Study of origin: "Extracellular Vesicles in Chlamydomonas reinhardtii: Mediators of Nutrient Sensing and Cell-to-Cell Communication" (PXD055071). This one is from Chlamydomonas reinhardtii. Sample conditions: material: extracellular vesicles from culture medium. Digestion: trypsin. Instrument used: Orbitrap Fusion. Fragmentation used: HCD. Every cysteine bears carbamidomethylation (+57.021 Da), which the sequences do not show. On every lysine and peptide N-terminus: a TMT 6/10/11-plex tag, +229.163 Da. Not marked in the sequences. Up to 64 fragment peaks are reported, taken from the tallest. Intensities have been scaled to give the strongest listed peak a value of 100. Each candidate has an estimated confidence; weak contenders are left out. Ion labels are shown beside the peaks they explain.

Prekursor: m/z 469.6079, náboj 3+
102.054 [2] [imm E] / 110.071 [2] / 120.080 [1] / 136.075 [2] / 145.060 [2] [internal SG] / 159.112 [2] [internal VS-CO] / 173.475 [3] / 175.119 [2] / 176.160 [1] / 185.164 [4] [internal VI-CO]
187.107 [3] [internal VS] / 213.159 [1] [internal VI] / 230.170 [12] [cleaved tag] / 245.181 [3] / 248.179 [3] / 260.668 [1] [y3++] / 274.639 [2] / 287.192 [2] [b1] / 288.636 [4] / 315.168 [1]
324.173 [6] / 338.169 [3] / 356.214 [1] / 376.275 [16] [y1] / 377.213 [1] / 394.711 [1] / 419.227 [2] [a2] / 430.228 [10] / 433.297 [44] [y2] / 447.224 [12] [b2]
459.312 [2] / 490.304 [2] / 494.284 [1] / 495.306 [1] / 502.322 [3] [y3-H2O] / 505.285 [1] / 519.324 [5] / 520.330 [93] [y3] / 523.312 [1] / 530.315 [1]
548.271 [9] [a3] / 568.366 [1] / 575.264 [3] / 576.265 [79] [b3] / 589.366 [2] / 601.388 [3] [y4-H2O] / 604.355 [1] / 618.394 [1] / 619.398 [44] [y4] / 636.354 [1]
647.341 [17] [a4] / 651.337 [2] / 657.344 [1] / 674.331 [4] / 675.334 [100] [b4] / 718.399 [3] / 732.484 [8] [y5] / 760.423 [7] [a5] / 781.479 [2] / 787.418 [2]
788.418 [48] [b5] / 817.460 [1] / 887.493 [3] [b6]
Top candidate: GCEVIVSGK
Certainty: almost certain
Mods: only the fixed ones | Elemental formula: C55[13C]8H109N13[15N]2O18S | Precursor mass error: +1.0 ppm | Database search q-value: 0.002 | From protein: 40S ribosomal protein S3 (CHLRE_02g102250v5, A0A2K3E2C7) | Taxon: Chlamydomonas reinhardtii | Residues the ladder does not order: none